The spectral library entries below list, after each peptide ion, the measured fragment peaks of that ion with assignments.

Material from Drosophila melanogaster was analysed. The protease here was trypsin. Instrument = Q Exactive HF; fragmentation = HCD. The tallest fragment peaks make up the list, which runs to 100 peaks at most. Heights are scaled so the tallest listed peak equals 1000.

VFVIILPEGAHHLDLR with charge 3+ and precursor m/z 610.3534
247.144   1000 (b2)
1144.589   996 (y10)
572.797   960 (y10++)
288.203   855 (y2)
219.150   700 (a2)
857.389   349
213.160   349 (internal-VI)
346.213   323 (b3)
629.345   311 (y11++)
227.175   266 (internal-II)
199.181   256 (internal-II-CO)
326.244   237 (internal-VII)
185.165   219 (internal-VI-CO)
213.087   187
918.492   183 (y8)
653.373   182 (y5)
1257.679   172 (y11)
970.478   169
223.107   157
136.076   153
790.437   140 (y6)
175.119   133 (y1)
685.877   122 (y12++)
1047.528   105 (y9)
360.229   100 (internal-FVI)
303.468   92
1238.609   91
742.416   90 (y13++)
201.123   89 (internal-LD-CO)
129.102   89
459.297   88 (b4)
147.113   88
689.355   86
620.323   84
227.103   80 (internal-PE)
459.749   79 (y8++)
1258.660   77
1083.551   76
546.288   76
775.383   74
742.931   71
355.072   71
492.217   67 (internal-PEGAH)
312.155   60
776.375   59
1196.630   55
1370.771   53
620.833   53 (y11-NH3++)
473.312   51 (internal-FVII)
524.270   51 (y9++)
792.459   50
130.087   50
199.109   49 (internal-PE-CO)
218.317   49
508.263   48
619.811   47
516.313   46 (y4)
288.239   46
229.118   44 (internal-LD)
839.391   44
431.303   44 (a4)
215.139   44
251.103   43
403.230   43 (y3)
475.226   42
802.443   42
574.277   42
301.190   42
659.373   42
464.669   41
249.160   41
211.146   40 (internal-LP)
605.302   39
127.173   39
789.875   39
513.266   39
503.243   38
284.122   38 (internal-PEG)
868.428   37
861.470   36 (y7)
937.462   36
515.268   36 (y9-H2O++)
500.204   35
200.104   35
589.301   34
563.790   33 (y10-H2O++)
233.166   33
277.118   32
583.298   32
183.114   32
888.417   31
1325.251   31
495.251   31
185.092   31
618.801   31
781.364   31
367.197   30
355.158   30 (internal-PEGA)
529.270   30
300.154   30
Chance of being right: 99%

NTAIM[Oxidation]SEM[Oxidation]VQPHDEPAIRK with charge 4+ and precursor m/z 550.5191
1062.575   1000 (y9)
531.786   613 (y9++)
303.476   489
584.389   485 (y5)
718.870   461 (y12++)
828.457   443 (y7)
768.426   428
216.098   385 (b2)
931.475   285
235.145   276
218.216   271
713.427   257 (y6)
263.138   252
839.467   222
826.910   212 (y14++)
384.716   204
188.103   203 (a2)
859.435   201
157.134   197
587.310   176 (y10-NH3++)
719.382   174
466.235   168
235.121   153 (internal-PH)
171.078   146
965.505   142 (y8)
364.119   142 (internal-M[Oxidation]SE)
364.663   141
671.370   134
180.102   132
1319.934   131
483.257   126 (y8++)
287.134   124 (b3)
218.196   123
488.573   121
281.796   121
226.236   121
Chance of being right: 99%

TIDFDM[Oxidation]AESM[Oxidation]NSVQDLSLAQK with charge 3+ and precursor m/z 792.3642
187.144   1000 (a2)
902.497   947 (y8)
1001.560   544 (y9)
774.443   479 (y7)
303.487   441
885.480   361 (y8-NH3)
346.211   339 (y3)
546.327   336 (y5)
659.408   308 (y6)
216.940   276
330.167   222 (b3)
749.365   222
750.359   216
215.140   215 (b2)
1045.545   210
863.443   194
1202.636   184 (y11)
684.801   142
862.444   138
725.243   137
1088.595   127 (y10)
459.292   126 (y4)
275.171   124 (y2)
721.272   118
1008.417   90 (b9-H2O)
810.331   87 (b7)
164.726   86
402.205   85
939.392   85 (b8)
779.399   79
235.107   78
348.128   68
Chance of being right: 99%

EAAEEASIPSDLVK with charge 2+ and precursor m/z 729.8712
658.381   1000 (y6)
303.489   575
929.525   465 (y9)
217.706   393
201.088   366 (b2)
858.495   313 (y8)
1058.563   264 (y10)
771.465   191 (y7)
231.113   177
272.127   170 (b3)
136.076   166
108.743   164
1075.278   163
123.726   159
865.480   150
189.088   150
193.330   149
110.072   147
303.452   147
226.120   146
727.663   135
336.869   129
173.094   129 (a2)
195.029   117
Chance of being right: 99%